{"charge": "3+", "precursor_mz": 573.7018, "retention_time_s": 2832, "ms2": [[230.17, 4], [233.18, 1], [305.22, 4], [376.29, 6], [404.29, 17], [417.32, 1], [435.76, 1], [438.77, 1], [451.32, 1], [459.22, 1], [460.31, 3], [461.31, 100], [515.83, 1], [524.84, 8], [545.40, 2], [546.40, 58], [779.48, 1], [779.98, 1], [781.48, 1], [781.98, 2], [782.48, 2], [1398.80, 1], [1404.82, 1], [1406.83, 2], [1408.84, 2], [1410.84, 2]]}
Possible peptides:
#1 [TMTpro]-VK[TMTpro]ETMAK[TMTpro], fairly high
Calculated monoisotopic mass: 1718.0582 Da
Explained intensity: 16%
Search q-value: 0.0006
Protein match: Prostaglandin reductase 2 (Ptgr2, Q8VDQ1)
Organism: Mus musculus
Fragment annotation: 305.22 cleaved tag, 376.29 a1, 404.29 b1, 451.32 y1, 524.84 b4-H2O^2

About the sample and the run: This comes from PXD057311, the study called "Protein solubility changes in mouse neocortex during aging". Material from Mus musculus was analysed. Neocortex tissue fractions run on short gels, in-gel trypsin digestion, TMT 18-plex labelling, pooling, basic pH reverse phase fractionation, nano C18 LC-MS/MS (90 min gradient) in data-dependent HCD mode on an Orbitrap. Conditions of this sample: run type: fraction series; material: neocortex; fraction: basic pH fraction 20. The sample was digested using trypsin. Spectra were recorded on Orbitrap Exploris 480 using HCD fragmentation.